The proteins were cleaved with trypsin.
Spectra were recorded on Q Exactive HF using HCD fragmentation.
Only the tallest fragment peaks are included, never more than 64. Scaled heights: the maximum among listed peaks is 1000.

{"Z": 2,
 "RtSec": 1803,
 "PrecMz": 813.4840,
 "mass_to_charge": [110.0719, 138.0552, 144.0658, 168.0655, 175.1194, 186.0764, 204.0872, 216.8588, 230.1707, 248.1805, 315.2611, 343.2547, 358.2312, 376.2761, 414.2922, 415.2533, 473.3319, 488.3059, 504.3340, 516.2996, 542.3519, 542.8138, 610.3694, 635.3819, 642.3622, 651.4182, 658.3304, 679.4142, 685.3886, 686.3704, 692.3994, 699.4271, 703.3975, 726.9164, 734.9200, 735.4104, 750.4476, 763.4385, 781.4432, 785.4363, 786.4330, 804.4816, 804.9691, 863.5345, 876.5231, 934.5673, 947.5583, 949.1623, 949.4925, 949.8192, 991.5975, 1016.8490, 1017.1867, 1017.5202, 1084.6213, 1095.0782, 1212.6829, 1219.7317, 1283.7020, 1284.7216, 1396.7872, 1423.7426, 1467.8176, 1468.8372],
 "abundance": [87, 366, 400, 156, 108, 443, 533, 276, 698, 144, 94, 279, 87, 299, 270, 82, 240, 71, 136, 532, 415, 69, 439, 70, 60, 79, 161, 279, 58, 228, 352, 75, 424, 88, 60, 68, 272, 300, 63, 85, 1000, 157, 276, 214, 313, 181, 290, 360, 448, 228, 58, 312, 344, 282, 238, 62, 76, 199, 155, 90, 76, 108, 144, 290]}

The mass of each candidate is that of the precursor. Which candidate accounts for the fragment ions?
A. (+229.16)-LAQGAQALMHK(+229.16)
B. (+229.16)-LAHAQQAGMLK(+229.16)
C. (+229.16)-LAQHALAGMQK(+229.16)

Answer: C
Matched b and y ions: 9 for A, 8 for B and 20 for C.

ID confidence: almost certain, 99%
Ions assigned: 110.0719 Imm-H, 230.1707 intact tag, 315.2611 a1, 343.2547 b1, 376.2761 y1, 414.2922 b2, 504.3340 y2, 542.3519 b3, 542.8138 y8^2, 635.3819 y3, 642.3622 y10^2, 651.4182 a4, 679.4142 b4, 692.3994 y4, 750.4476 b5, 763.4385 y5, 804.4816 parent-H2O^2, 804.9691 parent-NH3^2, 863.5345 b6, 876.5231 y6, 934.5673 b7, 947.5583 y7, 991.5975 b8, 1084.6213 y8, 1212.6829 y9, 1283.7020 y10